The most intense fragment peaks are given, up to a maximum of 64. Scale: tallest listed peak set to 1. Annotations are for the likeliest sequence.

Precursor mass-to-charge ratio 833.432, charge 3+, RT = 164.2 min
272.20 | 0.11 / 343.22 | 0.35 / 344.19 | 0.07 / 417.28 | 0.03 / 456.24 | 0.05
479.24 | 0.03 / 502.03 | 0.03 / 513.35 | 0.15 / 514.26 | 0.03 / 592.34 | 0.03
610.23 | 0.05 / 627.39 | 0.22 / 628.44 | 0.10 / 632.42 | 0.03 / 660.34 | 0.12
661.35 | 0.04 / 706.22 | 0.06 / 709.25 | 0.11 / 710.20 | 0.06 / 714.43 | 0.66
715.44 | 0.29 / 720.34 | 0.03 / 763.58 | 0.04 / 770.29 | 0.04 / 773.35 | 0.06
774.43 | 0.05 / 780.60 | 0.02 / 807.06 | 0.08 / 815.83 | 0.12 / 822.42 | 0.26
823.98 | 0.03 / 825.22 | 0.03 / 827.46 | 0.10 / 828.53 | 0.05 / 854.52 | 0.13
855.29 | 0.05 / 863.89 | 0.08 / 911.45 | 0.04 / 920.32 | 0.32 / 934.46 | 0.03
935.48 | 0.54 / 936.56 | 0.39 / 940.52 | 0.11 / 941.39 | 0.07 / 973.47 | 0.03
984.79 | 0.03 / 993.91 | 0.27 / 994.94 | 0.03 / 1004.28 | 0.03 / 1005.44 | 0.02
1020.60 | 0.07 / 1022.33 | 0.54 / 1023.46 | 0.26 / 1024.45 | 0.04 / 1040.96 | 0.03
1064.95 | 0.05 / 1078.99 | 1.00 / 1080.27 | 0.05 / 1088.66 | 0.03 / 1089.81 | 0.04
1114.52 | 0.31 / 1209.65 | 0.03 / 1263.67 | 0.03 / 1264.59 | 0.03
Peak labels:
- y2 +PR, 272.20
- y3 +A, 343.22
- y4 +I, 456.24
- y5 +G, 513.35
- y6 +F, 660.34
- y10, 1088.66
- b4, 592.34
- b8, 1020.60
- b10 +DQ, 1263.67
- b10^2, 632.42
- b12^2 +FD, 763.58
- b13^2 +S, 807.06
- b15^2 +LL, 920.32
- b16^2 +F, 993.91
- b17^2 +G, 1022.33
- b18^2 +I, 1078.99
- b19^2 +A, 1114.52
- y15-H2O^2, 823.98
- b14-H2O^2, 854.52
- a3, 417.28
- p-H2O^3, 827.46
- y5 isotope, 514.26
- y6 isotope, 661.35
Likeliest peptide: (tmt)-SAGM(ox)LESVDQFDSLLFGIAPR (high)
Modified residues: a TMT 6/10/11-plex tag on the N-terminus and oxidation on M4 | Share of listed intensity explained: 48% | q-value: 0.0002 | Protein's organism: Paratrimastix pyriformis | Order not shown by the fragments: S1-M4, L5-V8, D9-Q10, P20-R21

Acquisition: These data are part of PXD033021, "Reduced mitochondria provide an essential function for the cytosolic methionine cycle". Sample source (organism): Paratrimastix pyriformis. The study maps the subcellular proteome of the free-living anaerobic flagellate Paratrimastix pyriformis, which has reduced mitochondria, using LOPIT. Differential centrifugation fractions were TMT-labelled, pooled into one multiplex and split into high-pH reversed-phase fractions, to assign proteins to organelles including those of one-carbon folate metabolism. Sample details: material: cells; tmt channels: differential centrifugation subcellular fractions (LOPIT). Digestion enzyme: trypsin. Spectra were acquired by CID fragmentation; the instrument was Orbitrap Fusion. Expect fragment mass errors of up to 0.5 m/z.